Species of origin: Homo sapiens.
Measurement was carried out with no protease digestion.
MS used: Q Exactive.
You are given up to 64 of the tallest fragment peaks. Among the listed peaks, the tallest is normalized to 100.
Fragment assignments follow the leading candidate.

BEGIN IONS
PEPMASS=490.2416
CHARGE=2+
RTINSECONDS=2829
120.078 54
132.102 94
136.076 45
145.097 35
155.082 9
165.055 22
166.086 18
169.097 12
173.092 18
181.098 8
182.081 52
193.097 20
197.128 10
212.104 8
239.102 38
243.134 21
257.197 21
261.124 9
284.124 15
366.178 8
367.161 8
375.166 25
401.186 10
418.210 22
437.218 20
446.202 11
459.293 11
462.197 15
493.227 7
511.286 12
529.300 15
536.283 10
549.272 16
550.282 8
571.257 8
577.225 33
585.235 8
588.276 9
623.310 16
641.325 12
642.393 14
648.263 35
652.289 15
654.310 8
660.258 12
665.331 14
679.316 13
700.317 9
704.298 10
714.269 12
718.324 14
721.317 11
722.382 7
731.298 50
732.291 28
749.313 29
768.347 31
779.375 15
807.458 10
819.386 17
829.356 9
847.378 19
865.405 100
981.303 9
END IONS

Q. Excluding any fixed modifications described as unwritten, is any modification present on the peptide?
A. No, there is none to report.

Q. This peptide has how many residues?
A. Its length is 9 residues.

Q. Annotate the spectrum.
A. 132.102 y1 | 169.097 b2 | 446.202 b4 | 648.263 b6 | 749.313 b7 | 731.298 b7-H2O | 732.291 b7-NH3 | 418.210 a4 | 721.317 a7 | 375.166 internal-PYN | 462.197 internal-PYNS | 577.225 internal-PYNSD | 136.076 imm Y

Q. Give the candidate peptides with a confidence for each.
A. APYNSDTVL, 99%

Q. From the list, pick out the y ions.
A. y1.

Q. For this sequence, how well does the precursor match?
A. That is an error of +2.9 ppm, since the calculated m/z is 490.2402.